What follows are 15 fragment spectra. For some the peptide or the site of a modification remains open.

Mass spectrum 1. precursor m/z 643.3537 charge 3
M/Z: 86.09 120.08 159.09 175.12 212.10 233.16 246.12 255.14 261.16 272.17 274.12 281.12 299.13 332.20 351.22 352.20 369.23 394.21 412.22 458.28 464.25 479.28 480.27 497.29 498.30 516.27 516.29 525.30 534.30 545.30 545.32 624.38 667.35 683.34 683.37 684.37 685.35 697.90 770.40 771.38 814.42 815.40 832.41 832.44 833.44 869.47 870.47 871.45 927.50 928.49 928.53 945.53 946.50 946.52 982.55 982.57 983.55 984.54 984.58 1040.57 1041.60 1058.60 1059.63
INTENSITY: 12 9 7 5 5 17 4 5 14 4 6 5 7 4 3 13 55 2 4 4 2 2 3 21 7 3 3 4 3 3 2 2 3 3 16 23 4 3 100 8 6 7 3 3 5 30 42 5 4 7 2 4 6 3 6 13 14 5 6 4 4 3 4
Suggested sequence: no confident match

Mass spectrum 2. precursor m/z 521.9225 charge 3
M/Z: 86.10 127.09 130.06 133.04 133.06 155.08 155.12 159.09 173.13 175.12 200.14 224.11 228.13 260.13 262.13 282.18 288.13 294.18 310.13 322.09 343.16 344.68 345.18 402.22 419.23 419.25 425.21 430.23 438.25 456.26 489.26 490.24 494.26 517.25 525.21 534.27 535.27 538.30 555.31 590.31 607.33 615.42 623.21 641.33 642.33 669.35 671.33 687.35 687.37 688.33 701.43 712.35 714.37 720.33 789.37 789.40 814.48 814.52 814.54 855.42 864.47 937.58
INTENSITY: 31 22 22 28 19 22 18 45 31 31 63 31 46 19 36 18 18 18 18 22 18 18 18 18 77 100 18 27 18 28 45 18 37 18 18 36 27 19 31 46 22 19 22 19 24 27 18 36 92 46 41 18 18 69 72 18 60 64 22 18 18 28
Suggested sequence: no peptide assigned

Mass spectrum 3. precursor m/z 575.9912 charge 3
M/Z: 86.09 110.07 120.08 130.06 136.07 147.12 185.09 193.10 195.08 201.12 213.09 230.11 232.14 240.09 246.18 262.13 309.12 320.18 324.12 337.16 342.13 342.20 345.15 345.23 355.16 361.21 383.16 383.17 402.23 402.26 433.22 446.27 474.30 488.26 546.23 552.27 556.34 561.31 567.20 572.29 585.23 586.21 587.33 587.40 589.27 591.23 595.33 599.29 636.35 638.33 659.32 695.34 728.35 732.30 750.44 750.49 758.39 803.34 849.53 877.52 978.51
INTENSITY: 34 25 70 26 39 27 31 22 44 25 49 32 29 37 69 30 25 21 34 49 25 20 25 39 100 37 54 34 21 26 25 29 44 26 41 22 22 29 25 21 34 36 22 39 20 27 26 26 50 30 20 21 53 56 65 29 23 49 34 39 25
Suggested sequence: not identified

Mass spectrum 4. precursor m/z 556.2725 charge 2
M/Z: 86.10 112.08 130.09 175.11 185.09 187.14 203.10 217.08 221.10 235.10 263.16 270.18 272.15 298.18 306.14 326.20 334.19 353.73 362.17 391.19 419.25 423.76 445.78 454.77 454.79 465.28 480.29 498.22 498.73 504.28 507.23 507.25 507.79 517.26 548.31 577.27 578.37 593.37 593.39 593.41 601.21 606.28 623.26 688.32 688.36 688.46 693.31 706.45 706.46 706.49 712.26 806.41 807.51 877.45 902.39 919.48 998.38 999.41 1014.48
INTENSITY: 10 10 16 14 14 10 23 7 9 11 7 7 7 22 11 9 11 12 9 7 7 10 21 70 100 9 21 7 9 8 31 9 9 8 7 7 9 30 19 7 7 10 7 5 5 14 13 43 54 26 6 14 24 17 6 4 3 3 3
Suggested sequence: YAAISSSEQR
Estimated probability: 0.65
Next best: another sequence or form - 0.35
Assignments: y5 (606.28), y6 (693.31), y7 (806.41), y8 (877.45), b2 (235.10), b3 (306.14), Imm-L/I (86.10)

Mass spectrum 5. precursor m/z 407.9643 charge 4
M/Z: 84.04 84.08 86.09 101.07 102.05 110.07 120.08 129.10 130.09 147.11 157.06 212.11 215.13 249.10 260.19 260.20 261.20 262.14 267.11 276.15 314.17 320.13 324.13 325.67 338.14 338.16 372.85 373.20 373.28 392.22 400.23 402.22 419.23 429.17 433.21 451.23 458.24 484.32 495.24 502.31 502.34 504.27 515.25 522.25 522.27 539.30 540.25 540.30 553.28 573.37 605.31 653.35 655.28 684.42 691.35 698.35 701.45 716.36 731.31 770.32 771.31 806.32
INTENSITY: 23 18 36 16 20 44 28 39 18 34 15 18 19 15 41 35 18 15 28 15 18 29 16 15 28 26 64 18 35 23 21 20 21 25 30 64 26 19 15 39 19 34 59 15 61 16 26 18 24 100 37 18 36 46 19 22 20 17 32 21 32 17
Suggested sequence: no confident match

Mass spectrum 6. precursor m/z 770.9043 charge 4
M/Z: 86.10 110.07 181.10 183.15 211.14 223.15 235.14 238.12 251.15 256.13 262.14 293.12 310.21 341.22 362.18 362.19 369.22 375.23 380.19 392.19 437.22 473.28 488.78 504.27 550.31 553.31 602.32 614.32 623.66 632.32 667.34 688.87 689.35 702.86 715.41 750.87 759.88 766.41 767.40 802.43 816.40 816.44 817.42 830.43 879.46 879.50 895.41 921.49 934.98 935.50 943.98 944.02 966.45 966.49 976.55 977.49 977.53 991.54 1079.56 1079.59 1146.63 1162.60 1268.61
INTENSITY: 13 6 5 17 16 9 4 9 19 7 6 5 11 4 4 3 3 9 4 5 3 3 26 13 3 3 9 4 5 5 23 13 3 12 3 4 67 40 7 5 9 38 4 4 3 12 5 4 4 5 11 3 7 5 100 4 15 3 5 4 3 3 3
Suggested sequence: no confident match

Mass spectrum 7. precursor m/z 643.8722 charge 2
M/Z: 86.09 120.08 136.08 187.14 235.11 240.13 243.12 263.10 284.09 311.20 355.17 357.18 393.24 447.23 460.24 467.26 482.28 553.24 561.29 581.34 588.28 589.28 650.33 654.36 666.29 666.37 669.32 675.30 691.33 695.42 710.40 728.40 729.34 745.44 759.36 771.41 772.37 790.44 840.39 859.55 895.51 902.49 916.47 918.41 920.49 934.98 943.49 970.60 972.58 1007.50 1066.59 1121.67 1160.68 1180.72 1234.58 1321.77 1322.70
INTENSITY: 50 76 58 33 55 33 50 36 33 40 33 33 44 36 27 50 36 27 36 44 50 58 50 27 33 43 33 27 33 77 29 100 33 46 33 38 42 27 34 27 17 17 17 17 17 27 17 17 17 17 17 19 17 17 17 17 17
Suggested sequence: no confident match

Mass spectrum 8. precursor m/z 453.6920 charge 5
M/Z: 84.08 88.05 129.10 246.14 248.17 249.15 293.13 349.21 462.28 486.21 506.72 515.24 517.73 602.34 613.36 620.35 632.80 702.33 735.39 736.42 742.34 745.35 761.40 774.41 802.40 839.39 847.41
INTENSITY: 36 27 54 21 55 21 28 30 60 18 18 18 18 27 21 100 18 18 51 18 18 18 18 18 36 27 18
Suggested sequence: no reliable match

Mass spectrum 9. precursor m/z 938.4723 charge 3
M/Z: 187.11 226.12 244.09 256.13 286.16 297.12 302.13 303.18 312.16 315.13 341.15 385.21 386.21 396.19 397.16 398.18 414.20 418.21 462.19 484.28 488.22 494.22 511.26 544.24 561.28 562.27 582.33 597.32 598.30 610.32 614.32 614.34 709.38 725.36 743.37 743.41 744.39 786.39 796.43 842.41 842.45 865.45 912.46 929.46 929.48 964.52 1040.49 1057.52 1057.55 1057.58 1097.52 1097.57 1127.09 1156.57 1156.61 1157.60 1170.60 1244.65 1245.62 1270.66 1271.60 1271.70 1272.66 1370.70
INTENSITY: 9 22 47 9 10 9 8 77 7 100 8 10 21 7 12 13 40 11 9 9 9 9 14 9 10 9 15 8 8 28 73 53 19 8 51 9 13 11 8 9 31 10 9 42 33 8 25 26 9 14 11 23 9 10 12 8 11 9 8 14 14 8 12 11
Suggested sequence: no confident match

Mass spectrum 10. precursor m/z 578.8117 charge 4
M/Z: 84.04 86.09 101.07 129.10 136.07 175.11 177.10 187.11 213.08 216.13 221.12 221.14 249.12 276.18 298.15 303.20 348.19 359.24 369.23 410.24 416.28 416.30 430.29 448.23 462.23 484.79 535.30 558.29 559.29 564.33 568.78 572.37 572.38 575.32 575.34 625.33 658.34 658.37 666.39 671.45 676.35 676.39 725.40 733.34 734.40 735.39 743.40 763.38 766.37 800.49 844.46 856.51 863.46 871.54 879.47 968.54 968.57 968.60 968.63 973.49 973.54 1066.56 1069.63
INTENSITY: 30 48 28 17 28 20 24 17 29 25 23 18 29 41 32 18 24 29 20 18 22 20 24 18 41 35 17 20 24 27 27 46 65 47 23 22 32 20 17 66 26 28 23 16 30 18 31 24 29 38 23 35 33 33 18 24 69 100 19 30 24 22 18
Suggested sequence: unidentified

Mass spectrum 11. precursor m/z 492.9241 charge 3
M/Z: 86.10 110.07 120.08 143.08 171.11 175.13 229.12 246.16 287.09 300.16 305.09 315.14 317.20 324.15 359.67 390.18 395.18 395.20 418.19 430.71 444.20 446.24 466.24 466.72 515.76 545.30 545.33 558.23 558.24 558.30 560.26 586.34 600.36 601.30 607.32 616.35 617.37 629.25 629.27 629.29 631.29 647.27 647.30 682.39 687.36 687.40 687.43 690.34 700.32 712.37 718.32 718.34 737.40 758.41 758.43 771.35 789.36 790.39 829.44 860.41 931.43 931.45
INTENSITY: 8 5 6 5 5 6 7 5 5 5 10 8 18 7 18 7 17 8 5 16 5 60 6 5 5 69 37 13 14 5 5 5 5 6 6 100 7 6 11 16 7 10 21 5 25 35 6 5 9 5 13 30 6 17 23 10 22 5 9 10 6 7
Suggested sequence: C[+57.0215]SGIASAAAAAVEAAR isolated at M+1
Estimated probability: 0.85
Next best: another sequence or form - 0.15
Share of listed intensity explained: 52%
Backbone bonds with an ion: 10 of 15
Assignments: y2 (246.16), y3 (317.20), y4 (446.24), y5 (545.30), y6 (616.35), y8 (758.41), y9 (829.44), y13 2+ (586.34), b3 (305.09), b4 (418.19), b7 (647.27), b8 (718.32), b9 (789.36), b10 (860.41), b11 (931.43), y6-NH3 2+ (300.16), b6-H2O (558.23), b7-H2O (629.27), b8-H2O (700.32), b9-H2O (771.35), a4 (390.18), internal AA (143.08), internal GI (171.11), internal VE (229.12), Imm-L/I (86.10)

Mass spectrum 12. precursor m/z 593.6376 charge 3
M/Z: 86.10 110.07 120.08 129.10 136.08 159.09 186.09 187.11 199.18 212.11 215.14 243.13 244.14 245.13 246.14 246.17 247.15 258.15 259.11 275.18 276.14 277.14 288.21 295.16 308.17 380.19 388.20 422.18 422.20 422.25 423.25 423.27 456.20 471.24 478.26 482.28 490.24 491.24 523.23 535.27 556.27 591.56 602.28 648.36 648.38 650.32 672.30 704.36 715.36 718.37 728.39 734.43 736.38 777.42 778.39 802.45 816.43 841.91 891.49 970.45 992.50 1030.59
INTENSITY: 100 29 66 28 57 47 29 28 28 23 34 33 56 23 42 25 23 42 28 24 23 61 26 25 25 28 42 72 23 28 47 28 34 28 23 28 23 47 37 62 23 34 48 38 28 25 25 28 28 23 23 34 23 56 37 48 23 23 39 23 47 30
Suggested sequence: none found

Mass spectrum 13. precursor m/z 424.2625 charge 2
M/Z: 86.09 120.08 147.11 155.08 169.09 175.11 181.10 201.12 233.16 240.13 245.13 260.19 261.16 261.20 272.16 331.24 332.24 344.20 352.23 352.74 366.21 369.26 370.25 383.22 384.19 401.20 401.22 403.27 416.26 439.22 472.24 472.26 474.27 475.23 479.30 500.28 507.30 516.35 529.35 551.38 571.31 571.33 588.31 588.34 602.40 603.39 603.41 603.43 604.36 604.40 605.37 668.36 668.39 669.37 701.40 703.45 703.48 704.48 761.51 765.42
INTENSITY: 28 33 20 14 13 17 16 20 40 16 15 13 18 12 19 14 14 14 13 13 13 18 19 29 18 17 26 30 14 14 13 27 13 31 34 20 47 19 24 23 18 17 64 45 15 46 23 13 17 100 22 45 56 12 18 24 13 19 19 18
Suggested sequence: unknown

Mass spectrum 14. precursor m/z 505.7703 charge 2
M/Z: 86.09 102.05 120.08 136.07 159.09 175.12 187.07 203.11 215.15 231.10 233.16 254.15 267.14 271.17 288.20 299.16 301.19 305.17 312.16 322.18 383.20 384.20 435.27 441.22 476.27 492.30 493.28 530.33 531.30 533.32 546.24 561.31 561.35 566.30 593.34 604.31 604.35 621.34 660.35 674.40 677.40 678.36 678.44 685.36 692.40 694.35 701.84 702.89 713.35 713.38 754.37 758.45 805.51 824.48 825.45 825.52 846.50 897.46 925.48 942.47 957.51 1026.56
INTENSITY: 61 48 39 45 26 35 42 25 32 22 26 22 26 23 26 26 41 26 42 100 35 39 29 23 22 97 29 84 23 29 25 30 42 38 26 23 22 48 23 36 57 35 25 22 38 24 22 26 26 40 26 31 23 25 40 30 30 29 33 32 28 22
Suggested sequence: none found

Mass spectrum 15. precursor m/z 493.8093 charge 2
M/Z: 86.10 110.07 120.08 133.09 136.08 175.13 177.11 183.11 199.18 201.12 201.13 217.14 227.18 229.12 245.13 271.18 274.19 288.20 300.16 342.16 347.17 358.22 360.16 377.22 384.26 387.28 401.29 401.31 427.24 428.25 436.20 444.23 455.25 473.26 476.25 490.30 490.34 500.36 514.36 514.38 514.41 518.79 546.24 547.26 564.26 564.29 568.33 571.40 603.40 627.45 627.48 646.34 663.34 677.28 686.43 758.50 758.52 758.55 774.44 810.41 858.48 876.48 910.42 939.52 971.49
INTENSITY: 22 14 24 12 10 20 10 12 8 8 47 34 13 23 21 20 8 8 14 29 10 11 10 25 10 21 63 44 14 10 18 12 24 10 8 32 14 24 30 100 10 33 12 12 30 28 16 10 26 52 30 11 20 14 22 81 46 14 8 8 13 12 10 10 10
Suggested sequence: EVMLILIR
Estimated probability: 0.80
Next best: another sequence or form - 0.20
Assignments: y2 (288.20), y3 (401.29), y4 (514.36), y5 (627.45), y6 (758.50), b3 (360.16), y2-NH3 (271.18), y3-NH3 (384.26), internal MLI (358.22), Imm-L/I (86.10)

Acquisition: The biological source of the sample is Homo sapiens. Enzymatic digestion was performed using trypsin. Instrument for these spectra: TripleTOF 5600.